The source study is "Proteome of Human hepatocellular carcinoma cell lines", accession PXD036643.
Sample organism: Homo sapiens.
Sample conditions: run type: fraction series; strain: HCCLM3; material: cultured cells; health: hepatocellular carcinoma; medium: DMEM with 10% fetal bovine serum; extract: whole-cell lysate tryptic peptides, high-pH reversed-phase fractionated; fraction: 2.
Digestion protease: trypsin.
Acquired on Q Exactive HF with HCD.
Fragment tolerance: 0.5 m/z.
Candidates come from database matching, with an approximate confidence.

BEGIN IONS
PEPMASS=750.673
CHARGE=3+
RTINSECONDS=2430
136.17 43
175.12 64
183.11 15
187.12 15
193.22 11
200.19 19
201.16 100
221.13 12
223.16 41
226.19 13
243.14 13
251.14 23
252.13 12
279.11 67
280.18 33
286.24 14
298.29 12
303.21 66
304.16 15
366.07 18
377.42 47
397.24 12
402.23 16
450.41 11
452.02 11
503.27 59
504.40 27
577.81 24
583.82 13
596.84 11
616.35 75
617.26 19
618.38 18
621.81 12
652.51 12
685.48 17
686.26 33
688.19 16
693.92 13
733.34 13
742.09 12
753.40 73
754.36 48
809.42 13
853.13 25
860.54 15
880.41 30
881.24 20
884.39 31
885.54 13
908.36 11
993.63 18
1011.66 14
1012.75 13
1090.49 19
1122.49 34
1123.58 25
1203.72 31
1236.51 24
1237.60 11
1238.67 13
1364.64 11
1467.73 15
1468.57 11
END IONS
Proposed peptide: DISTEGFC[Carbamidomethyl]HLDDQNSEVKR
Conf.: 0.99
Chemical formula: C92H144N28O36S
Explained intensity: 23%
Cleavages seen: 7 of 18
Protein match: Nucleic acid dioxygenase ALKBH1 (ALKBH1, Q13686)
Taxon: Homo sapiens
Neutral mass: 2248.997 Da
Peak annotations:
175.12: y1
303.21: y2
402.23: y3
1090.49: y9
1203.72: y10
853.13: y14(2+)
1011.66: y17(2+)
286.24: y2-17
201.16: a2
860.54: y7 or b15(2+)